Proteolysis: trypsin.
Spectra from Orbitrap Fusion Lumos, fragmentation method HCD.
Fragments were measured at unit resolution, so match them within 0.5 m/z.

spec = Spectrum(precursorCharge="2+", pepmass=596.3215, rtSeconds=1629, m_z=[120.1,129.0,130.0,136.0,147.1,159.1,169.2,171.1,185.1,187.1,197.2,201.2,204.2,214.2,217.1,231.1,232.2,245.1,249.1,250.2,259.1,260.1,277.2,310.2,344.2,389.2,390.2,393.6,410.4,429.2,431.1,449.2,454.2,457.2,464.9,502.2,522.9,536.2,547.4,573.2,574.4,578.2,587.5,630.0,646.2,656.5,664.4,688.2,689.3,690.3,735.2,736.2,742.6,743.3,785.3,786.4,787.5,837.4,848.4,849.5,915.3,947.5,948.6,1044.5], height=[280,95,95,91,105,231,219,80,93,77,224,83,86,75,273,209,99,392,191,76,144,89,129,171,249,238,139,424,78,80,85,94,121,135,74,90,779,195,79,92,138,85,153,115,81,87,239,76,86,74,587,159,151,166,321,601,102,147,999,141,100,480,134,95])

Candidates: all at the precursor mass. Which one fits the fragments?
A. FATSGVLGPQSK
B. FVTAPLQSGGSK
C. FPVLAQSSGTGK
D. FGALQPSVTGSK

C, namely FPVLAQSSGTGK. Looking at matched b and y ions, we get 5 for A, 3 for B, 15 for C and 5 for D.

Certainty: near certain
Ion assignments:
  129.0 y1-H2O
  130.0 y1-NH3
  147.1 y1
  187.1 y2-NH3
  204.2 y2
  217.1 a2
  245.1 b2
  344.2 b3
  429.2 a4
  431.1 y5-H2O
  449.2 y5
  457.2 b4
  522.9 y11 2+
  536.2 y6
  587.5 parent-H2O 2+
  646.2 y7-H2O
  656.5 b6
  664.4 y7
  735.2 y8
  736.2 y8 isotope
  743.3 b7
  848.4 y9
  849.5 y9 isotope
  947.5 y10
  948.6 y10 isotope
  1044.5 y11